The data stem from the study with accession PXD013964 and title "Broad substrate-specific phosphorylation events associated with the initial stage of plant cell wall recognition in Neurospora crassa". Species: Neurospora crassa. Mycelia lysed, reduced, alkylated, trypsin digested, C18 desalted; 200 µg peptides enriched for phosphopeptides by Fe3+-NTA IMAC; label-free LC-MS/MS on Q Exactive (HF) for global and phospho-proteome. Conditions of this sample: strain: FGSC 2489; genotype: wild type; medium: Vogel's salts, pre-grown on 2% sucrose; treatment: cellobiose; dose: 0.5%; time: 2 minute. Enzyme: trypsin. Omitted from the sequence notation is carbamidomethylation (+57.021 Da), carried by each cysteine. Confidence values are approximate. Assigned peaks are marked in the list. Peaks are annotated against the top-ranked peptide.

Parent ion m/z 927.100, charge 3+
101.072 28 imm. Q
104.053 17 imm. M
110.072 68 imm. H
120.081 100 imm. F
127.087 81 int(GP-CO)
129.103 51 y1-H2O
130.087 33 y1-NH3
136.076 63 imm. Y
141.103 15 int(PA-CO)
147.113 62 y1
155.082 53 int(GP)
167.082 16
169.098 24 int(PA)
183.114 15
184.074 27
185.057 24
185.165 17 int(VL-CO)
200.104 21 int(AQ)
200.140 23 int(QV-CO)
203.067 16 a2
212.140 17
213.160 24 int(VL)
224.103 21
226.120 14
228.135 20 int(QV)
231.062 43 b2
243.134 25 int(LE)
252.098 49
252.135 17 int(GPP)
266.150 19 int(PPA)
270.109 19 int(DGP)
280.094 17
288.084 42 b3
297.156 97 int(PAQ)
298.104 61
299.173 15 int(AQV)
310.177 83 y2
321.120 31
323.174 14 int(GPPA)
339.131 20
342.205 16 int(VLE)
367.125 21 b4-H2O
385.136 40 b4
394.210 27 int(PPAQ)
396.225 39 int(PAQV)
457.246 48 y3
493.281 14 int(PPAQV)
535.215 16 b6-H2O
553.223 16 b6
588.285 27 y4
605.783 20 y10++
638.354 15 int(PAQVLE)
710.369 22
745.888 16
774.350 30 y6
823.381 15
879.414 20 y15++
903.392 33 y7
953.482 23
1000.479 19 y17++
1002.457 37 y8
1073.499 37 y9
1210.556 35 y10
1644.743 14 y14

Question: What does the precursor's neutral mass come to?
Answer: M = (m/z − 1.00728) × 3 = 2778.278 Da.

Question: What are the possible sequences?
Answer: DDGPPAQVLELGTFEHAVEGEMFYK
Posterior probability: 0.99

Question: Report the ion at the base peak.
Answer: m/z 120.081 corresponds to imm. F, i.e. the immonium ion of phenylalanine.